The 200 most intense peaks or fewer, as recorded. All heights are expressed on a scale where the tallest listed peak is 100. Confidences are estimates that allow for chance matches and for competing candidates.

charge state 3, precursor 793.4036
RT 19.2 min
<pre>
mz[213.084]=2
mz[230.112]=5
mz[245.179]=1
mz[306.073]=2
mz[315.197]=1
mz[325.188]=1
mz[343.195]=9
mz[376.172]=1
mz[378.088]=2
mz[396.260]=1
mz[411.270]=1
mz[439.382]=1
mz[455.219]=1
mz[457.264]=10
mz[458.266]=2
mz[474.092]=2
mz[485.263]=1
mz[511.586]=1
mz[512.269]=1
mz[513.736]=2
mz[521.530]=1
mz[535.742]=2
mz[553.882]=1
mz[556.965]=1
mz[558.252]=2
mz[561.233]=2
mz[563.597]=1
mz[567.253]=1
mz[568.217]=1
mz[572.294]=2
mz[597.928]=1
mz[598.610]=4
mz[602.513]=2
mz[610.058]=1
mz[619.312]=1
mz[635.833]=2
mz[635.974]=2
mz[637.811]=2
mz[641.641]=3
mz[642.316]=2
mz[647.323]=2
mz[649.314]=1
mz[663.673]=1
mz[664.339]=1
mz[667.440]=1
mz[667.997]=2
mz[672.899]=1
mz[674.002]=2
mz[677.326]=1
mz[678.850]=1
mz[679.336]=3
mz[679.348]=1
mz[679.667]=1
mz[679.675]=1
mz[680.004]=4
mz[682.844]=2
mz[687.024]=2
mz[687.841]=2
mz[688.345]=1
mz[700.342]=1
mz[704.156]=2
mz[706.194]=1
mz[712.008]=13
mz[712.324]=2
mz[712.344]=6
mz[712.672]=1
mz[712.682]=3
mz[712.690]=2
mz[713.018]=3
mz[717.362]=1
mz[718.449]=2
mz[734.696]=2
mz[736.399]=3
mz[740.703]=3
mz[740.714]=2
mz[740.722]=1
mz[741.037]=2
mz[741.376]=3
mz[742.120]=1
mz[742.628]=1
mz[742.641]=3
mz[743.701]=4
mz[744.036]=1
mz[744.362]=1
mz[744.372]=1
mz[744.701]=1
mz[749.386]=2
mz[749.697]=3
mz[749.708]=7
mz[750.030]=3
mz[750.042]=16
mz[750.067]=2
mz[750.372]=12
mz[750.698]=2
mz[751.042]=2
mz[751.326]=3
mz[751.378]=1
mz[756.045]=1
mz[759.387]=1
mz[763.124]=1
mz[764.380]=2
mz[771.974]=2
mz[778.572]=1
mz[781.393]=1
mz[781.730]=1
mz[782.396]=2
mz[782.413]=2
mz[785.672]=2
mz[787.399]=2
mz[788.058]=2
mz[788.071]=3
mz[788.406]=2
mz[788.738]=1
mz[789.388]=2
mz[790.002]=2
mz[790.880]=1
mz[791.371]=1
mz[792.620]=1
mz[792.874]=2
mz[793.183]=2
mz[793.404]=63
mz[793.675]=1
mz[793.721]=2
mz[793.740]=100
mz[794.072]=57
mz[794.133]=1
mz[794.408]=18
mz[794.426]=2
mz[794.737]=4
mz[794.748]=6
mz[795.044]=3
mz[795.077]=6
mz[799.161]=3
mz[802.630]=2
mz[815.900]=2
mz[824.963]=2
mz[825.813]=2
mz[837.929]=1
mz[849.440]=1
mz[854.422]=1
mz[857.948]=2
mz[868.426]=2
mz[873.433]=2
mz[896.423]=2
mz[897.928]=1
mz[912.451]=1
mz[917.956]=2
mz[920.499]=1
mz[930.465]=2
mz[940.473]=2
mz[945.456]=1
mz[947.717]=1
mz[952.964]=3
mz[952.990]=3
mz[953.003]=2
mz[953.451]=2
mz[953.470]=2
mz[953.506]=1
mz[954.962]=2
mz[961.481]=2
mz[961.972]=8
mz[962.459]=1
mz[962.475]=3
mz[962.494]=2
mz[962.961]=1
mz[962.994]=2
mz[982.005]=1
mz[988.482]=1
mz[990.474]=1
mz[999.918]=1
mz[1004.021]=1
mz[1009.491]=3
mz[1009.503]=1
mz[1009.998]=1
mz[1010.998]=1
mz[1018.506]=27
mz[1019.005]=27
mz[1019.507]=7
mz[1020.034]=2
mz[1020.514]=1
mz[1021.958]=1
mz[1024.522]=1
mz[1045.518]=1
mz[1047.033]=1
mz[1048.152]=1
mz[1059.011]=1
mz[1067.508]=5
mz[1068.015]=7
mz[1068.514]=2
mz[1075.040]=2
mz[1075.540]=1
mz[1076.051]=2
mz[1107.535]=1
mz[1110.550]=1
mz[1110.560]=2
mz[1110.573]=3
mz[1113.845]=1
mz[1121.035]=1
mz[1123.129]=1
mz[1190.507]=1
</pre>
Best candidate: SAALPSHSSAISQHSKGSTSPDLL
P(correct): 0.90
PTMs: none; Molecular formula: C100H164N30O37; Calculated mass: 2377.1874 Da; Precursor mass error: +0.7 ppm; Intensity explained: 53%; Cleavages seen: 12 of 23; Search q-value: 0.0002; Measured neutral mass: 2377.189 Da; Residues whose order the peaks leave open: S1-A2, P5-H7, S8-A10, S12-Q13, S15-K16, G17-T19, P21-D22
Interpreted peaks:
b3	230.112
b4-H2O	325.188
b4	343.195
b10^2	455.219
y4	457.264
y4 isotope	458.266
int. PSHSSA	567.253
b13^2	619.312
b7	664.339
y13^2	678.850
b14-NH3^2	679.336
y13^2 isotope	679.348
b14^2	687.841
b14^2 isotope	688.345
y22^3	740.714
precursor-H2O^3	787.399
y8	789.388
precursor^3	793.404
precursor^3 isotope	793.740
precursor^3 2nd isotope	794.072
precursor^3 3rd isotope	794.408
y17^2	857.948
b19^2	917.956
b20-NH3^2	952.964
b20^2	961.481
y20-H2O^2	1009.491
y20-H2O^2 isotope	1009.998
y20^2	1018.506
y20^2 isotope	1019.005
y20^2 2nd isotope	1019.507
b22-NH3^2	1059.011
b22^2	1067.508
b22^2 isotope	1068.015
b22^2 2nd isotope	1068.514
y21^2	1075.040
y21^2 isotope	1075.540
y21^2 2nd isotope	1076.051
y22^2	1110.560

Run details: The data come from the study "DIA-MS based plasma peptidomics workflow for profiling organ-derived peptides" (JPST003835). The biological material was derived from Mus musculus. The sample: material: kidney; extract: endogenous peptide extract. No protease was used to prepare these peptides. The mass spectrometer used for acquisition was timsTOF HT.